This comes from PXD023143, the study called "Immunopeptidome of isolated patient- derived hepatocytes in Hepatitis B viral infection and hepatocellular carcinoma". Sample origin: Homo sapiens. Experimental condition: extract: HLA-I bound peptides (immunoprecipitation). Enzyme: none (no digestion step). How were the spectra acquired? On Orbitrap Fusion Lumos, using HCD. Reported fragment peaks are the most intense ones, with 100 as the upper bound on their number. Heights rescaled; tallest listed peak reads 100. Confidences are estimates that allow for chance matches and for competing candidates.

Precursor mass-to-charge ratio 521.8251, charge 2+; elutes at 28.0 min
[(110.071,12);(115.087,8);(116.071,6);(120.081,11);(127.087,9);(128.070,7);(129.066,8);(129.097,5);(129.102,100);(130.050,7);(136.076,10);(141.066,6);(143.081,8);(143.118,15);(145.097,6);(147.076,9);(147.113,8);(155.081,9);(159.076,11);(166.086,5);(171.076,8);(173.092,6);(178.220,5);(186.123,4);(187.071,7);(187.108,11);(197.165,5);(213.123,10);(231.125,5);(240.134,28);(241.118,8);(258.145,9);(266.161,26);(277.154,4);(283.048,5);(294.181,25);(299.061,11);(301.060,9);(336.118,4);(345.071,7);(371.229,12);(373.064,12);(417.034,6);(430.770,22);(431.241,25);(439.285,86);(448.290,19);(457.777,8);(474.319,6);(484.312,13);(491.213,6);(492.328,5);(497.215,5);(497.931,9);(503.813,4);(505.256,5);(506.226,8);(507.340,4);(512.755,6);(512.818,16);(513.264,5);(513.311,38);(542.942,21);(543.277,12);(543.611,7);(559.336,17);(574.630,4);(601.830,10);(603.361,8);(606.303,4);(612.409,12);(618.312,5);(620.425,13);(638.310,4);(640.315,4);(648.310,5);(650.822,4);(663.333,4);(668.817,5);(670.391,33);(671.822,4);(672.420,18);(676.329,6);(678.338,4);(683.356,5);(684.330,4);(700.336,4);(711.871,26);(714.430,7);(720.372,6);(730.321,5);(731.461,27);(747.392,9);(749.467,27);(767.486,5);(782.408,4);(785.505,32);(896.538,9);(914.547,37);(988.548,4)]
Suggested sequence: KELLKHKF, very high, 99%
Molecular formula: C50H83N13O11 | Theoretical neutral mass: 1041.6335 Da | Intensity explained: 45% | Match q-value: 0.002 | Neutral mass: 1041.636 Da | Residues whose order the peaks leave open: none
Peak identities:
110.071: imm H
120.081: imm F
166.086: y1
240.134: b2-H2O
241.118: b2-NH3
258.145: b2
266.161: internal-KH
277.154: y2-NH3
294.181: y2
371.229: b3
430.770: b7-NH3++
431.241: y3
439.285: b7++
457.777: y7++
484.312: b4
492.328: internal-LLKH
507.340: internal-LKHK
512.818: precursor-H2O++
513.311: precursor-NH3++
559.336: y4
612.409: b5
672.420: y5
731.461: b6-H2O
749.467: b6
785.505: y6
896.538: y7-H2O
914.547: y7